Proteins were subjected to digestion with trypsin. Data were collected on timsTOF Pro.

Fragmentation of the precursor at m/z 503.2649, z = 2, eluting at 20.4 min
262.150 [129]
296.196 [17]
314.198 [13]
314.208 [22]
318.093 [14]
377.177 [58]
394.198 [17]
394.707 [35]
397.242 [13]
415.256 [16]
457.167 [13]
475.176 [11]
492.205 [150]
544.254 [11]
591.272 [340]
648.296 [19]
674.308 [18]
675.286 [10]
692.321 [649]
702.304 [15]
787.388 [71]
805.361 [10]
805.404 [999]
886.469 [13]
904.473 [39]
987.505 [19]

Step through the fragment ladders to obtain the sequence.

A precursor at m/z 503.2649 with charge 2+ means a neutral mass of 1004.515 Da.

y-ion series, C-terminus onward, starting at 19.018 (water plus a proton):
y2 262.150: +243.132 = a gap that fits D + K, or R + S (order open)
y3 377.177: +115.027 = D
y4 492.205: +115.028 = D
y5 591.272: +99.067 = V
y6 692.321: +101.049 = T
y7 805.404: +113.083 = L/I
y8 904.473: +99.069 = V
What is left from the last y ion to MH+: 101.05 = T

b series, N-terminal end first, starting from the mass of a proton (1.007):
b? 314.208: +313.201 = a gap, left open
b? 415.256: +101.048 = T

So far the sequence reads TVLTVDD<gap 243.132>, with masses in place of the unread parts. I and L are not distinguished.

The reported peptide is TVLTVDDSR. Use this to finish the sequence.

Gap 243.132 -> SR (243.133)
The peptide's calculated mass is 1004.514 Da.

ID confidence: firm, 99%
Assignments: 262.150 -> y(2), 377.177 -> y(3), 492.205 -> y(4), 591.272 -> y(5), 692.321 -> y(6), 805.404 -> y(7), 904.473 -> y(8), 314.208 -> b(3), 415.256 -> b(4), 475.176 -> y(4)-17, 674.308 -> y(6)-18, 787.388 -> y(7)-18, 394.198 -> y(7)-18^2+, 886.469 -> y(8)-18, 296.196 -> b(3)-18, 397.242 -> b(4)-18, 318.093 -> internal DDS